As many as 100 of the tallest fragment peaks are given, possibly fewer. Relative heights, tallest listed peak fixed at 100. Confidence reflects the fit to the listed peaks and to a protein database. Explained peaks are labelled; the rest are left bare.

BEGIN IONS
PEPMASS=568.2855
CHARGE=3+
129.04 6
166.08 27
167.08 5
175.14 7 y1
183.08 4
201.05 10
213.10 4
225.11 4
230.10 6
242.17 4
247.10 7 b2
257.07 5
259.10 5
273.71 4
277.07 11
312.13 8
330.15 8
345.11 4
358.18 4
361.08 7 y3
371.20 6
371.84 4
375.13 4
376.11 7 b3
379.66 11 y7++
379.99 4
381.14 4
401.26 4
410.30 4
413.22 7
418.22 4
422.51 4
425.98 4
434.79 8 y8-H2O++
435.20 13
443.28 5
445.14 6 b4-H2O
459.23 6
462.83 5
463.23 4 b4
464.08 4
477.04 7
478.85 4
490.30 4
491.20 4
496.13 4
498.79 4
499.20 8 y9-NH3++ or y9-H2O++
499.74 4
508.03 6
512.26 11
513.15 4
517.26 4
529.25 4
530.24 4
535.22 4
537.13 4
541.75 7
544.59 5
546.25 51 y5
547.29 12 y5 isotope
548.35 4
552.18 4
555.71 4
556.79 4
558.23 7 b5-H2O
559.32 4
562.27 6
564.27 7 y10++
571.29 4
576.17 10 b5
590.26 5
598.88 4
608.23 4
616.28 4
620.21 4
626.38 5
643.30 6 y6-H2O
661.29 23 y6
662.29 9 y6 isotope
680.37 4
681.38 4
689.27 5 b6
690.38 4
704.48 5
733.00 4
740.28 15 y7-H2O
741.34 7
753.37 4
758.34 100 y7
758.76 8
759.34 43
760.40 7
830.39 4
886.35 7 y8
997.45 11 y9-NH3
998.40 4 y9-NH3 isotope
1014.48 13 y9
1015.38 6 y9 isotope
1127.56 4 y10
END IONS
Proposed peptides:
1. VM[Oxidation]ESLIQQPN[Deamidated]GKGER | probable
Molecular formula: C70H119N21O26S | Theoretical neutral mass: 1701.8356 Da | Mass error: -0.5 ppm | Bonds covered: 11 of 14 | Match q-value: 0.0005 | Order not fixed by the main ion series: V1-M2, G11-K12, G13-E14

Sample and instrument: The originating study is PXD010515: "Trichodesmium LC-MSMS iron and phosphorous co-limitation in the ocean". organism=Trichodesmium erythraeum IMS101. The sample: strain: IMS101. Digestion: trypsin. Acquired on Orbitrap Fusion. Fragments were measured at unit resolution, so match them within 0.5 m/z.